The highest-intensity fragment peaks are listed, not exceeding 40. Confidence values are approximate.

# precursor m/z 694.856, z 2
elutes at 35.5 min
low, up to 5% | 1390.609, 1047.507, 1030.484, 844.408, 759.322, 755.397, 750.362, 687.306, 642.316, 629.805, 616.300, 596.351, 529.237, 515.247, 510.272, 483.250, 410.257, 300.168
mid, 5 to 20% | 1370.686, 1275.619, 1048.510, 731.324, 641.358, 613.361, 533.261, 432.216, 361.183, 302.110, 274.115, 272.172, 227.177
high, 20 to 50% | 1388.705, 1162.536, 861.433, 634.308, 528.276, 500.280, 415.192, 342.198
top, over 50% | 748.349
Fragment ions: 361.183 = y3, 432.216 = y4, 533.261 = y5, 634.308 = y6, 748.349 = y7, 861.433 = y8, 1047.507 = y9, 1162.536 = y10, 1275.619 = y11, 342.198 = b3, 528.276 = b4, 641.358 = b5, 755.397 = b6, 415.192 = y4-NH3, 515.247 = y5-H2O, 616.300 = y6-H2O, 731.324 = y7-NH3, 844.408 = y8-NH3, 1030.484 = y9-NH3, 629.805 = y11-NH3^2, 500.280 = a4, 613.361 = a5, 1388.705 = prec, 272.172 = int WI-CO, 274.115 = int DW-CO, 300.168 = int WI, 302.110 = int DW, 529.237 = int DWIN
Best candidate: ILDWINTTAGER
Assignment confidence: confident
Mods: none
Chemical formula: C61H97N17O20
Theoretical neutral mass: 1387.7096 Da
Bonds covered: 9 of 11
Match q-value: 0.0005
Protein: Laccase BP76 (A0A0S3AND7)
Peptide ends: one end was not made by the enzyme
Order not shown by the fragments: G10-R12

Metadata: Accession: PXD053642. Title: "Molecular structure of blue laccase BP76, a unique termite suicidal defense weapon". The sample originates from Neocapritermes taracua. The study determines the structure of the native blue laccase BP76 that termite workers store externally for suicidal colony defence. A single LC-MS/MS run of digested purified protein was used to characterise the modification product of a K189–C292 crosslink and to confirm suspected sequence mutations. Experimental condition: material: purified blue laccase BP76 protein; extract: LysC and trypsin digest. Digested with trypsin. Instrument for these spectra: timsTOF SCP.